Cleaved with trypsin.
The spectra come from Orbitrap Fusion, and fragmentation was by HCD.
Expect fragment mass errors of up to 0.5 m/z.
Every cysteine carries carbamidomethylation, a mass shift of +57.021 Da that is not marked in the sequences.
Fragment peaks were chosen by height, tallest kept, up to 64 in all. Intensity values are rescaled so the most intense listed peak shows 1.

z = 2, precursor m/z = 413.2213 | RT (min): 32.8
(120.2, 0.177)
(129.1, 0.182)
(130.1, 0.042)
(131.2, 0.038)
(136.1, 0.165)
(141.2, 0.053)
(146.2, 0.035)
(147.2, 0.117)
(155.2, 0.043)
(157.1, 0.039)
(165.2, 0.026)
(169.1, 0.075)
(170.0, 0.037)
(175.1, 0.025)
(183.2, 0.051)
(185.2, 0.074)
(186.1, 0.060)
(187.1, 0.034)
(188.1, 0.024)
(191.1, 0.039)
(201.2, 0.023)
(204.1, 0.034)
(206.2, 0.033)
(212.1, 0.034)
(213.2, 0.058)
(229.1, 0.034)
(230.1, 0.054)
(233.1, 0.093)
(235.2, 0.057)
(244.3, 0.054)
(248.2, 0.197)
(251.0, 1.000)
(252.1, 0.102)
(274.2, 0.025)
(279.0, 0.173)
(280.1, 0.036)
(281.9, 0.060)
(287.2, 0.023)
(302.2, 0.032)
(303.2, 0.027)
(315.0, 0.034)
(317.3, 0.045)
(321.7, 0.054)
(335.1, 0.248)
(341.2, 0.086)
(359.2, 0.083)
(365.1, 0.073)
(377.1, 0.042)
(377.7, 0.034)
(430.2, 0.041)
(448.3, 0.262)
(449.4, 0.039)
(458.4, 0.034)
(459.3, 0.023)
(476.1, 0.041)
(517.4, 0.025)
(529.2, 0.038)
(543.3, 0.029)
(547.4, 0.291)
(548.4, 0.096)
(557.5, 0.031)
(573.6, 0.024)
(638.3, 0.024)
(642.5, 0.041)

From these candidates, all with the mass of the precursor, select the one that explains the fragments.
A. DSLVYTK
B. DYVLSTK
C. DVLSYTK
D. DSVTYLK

Choose B, DYVLSTK. In terms of matched b and y ions, the counts are 2 for A, 8 for B, 2 for C and 2 for D.

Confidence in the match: 0.99
Fragment ions: 147.2 is y(1), 248.2 is y(2), 335.1 is y(3), 448.3 is y(4), 547.4 is y(5), 279.0 is b(2), 129.1 is y(1)-H2O, 230.1 is y(2)-H2O, 251.0 is a(2), 136.1 is immonium Y, 449.4 is y(4) M+1, 548.4 is y(5) M+1